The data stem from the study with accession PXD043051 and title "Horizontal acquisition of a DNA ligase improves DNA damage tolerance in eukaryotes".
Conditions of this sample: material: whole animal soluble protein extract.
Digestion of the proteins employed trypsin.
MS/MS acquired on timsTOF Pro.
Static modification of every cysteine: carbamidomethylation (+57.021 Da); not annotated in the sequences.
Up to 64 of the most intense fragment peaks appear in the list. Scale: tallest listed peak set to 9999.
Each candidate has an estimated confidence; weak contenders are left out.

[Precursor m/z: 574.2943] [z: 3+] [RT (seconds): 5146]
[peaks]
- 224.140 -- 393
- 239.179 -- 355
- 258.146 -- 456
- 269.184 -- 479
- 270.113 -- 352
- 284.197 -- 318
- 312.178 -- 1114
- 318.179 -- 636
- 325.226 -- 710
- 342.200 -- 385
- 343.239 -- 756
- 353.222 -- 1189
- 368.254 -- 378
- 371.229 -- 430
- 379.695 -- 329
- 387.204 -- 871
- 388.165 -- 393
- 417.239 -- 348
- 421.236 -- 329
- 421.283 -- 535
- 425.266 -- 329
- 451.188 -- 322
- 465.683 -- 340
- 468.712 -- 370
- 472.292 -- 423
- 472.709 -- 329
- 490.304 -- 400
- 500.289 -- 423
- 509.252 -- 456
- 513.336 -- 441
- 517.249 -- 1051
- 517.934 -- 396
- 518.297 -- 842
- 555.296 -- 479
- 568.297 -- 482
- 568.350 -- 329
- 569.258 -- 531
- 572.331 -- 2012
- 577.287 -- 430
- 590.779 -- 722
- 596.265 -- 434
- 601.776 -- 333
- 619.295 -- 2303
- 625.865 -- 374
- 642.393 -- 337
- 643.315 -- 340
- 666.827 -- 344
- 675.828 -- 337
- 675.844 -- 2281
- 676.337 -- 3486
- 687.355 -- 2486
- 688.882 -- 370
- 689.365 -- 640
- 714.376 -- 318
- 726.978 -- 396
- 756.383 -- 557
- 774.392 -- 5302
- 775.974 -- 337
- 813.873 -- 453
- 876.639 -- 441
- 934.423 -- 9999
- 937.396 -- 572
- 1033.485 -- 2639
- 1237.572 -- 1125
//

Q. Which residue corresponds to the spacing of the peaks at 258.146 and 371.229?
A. A difference of 113.083 is observed; it matches leucine or isoleucine (L/I), residue mass 113.084.

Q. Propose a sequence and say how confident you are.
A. {"GLSILGFVCSDFIHR": 0.90}

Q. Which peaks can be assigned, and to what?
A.
m/z 312.178: y2
m/z 425.266: y3
m/z 572.331: y4
m/z 687.355: y5
m/z 774.392: y6
m/z 934.423: y7
m/z 1033.485: y8
m/z 517.249: y8^2
m/z 590.779: y9^2
m/z 1237.572: y10
m/z 619.295: y10^2
m/z 675.828: y11^2
m/z 258.146: b3
m/z 371.229: b4
m/z 555.296: y4-17
m/z 756.383: y6-18
m/z 666.827: y11-18^2
m/z 353.222: b4-18
m/z 568.297: p-18^3
m/z 284.197: internal ILG
m/z 318.179: internal LGF

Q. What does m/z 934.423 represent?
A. Ion: y7. m/z: 934.423. Corresponds to the last 7 residues (CSDFIHR), charge 1+.